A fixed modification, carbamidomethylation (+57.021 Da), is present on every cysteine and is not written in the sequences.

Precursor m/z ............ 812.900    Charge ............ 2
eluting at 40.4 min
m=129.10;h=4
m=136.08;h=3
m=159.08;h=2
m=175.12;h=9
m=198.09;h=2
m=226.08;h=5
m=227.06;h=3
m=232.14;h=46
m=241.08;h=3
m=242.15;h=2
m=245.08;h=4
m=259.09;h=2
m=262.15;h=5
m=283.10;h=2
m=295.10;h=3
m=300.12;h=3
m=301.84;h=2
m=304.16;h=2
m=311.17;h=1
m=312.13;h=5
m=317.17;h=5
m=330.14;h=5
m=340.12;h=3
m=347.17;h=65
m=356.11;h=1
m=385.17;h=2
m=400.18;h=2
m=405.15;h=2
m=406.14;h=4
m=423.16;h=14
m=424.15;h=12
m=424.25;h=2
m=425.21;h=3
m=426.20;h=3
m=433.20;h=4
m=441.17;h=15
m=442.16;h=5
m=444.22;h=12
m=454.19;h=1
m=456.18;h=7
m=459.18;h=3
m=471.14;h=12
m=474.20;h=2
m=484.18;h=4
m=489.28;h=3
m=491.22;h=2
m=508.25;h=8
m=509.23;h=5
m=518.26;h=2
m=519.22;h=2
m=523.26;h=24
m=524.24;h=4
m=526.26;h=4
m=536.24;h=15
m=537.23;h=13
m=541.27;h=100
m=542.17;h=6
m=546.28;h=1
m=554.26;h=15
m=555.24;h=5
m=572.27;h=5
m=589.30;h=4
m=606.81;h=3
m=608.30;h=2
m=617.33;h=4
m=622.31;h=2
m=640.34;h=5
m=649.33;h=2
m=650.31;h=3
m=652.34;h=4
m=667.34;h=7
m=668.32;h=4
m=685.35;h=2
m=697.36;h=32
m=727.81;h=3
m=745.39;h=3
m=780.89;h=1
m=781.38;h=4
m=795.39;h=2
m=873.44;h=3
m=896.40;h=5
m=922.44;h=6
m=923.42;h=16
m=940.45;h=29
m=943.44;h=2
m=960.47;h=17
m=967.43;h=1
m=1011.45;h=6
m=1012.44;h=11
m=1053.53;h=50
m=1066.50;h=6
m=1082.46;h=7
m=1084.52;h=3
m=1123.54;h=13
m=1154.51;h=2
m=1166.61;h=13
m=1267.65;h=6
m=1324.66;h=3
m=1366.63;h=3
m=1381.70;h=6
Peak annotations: 175.12 is y1 | 232.14 is y2 | 347.17 is y3 | 444.22 is y4 | 541.27 is y5 | 640.34 is y6 | 697.36 is y7 | 940.45 is y9 | 1053.53 is y10 | 1166.61 is y11 | 1267.65 is y12 | 1381.70 is y14 | 459.18 is b5 | 572.27 is b6 | 685.35 is b7 | 1084.52 is b11 | 330.14 is y3-NH3 | 524.24 is y5-NH3 | 922.44 is y9-H2O | 923.42 is y9-NH3 | 518.26 is y10-H2O++ | 226.08 is b2-H2O | 227.06 is b2-NH3 | 283.10 is b3-H2O | 340.12 is b4-H2O | 441.17 is b5-H2O | 442.16 is b5-NH3 | 554.26 is b6-H2O | 555.24 is b6-NH3 | 667.34 is b7-H2O | 668.32 is b7-NH3 | 795.39 is b8-H2O | 967.43 is b10-H2O | 159.08 is GT internal | 242.15 is IQ internal | 400.18 is QDGV internal
Peptide: ENGGTIIQDGVPPN[+0.9840]GR
Est. probability: 0.99
Runners-up: -
Modified residues: deamidation on N14
Formula: C67H109N21O26
Intensity explained: 61%
Backbone bonds with an ion: 12 of 15
Protein: Catechol dioxygenase (SMACR_00655, A0A8S8ZV27)

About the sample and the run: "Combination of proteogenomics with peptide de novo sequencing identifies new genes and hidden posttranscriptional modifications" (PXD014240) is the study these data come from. Organism of origin: Sordaria macrospora. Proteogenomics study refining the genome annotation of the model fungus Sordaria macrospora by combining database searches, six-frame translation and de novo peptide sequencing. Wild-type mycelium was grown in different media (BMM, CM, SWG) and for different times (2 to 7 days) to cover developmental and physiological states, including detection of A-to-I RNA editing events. Digested with trypsin.